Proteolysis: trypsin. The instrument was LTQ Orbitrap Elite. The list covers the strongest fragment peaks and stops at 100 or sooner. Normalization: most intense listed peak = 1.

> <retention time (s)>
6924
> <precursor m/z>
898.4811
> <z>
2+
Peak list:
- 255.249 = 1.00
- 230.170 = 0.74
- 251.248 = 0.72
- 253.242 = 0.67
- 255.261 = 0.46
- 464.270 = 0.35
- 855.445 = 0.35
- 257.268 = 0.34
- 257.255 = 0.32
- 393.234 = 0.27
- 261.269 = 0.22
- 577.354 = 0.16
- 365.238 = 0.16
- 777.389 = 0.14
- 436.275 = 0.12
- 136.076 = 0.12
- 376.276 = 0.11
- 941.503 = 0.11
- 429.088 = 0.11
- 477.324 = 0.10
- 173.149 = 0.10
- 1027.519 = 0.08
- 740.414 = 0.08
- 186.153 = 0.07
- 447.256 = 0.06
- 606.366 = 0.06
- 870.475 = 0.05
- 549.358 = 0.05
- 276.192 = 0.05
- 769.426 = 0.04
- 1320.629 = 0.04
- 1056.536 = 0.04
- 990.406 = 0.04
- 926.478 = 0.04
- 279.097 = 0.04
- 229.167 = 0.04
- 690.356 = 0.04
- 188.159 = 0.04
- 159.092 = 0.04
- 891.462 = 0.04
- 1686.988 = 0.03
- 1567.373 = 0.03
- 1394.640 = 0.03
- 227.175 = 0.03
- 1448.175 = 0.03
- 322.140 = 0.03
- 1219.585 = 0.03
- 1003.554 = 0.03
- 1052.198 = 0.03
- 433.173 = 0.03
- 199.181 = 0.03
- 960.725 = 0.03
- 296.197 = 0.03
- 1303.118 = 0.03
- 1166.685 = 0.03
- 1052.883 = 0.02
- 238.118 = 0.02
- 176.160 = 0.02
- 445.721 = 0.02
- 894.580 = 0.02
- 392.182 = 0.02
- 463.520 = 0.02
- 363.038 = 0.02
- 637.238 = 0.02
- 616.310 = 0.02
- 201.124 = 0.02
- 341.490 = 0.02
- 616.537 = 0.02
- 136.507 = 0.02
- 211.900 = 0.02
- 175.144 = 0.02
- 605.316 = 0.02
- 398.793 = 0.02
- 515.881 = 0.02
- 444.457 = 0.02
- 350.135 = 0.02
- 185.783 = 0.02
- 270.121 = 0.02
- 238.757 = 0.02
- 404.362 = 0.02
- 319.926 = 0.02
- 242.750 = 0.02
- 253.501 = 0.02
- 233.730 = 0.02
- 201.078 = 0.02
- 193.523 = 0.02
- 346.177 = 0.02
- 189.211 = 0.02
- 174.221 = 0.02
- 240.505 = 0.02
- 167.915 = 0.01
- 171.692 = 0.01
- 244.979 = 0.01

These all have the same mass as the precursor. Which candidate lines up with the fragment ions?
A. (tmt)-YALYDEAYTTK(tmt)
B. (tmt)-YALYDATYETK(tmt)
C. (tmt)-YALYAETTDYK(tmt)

B, namely (tmt)-YALYDATYETK(tmt).

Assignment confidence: firm
Peak assignments:
immonium Y: 136.08
whole tag: 230.17
internal YDA: 350.14
a1+: 365.24
y1+: 376.28
internal LYD: 392.18
b1+: 393.23
a2+: 436.28
b2+: 464.27
y2+: 477.32
a3+: 549.36
b3+: 577.35
y3+: 606.37
b4+: 740.41
y4+: 769.43
b5+: 855.45
y5+: 870.48
b6+: 926.48
y6+: 941.50
b7+: 1027.52
y7+: 1056.54
y8+: 1219.59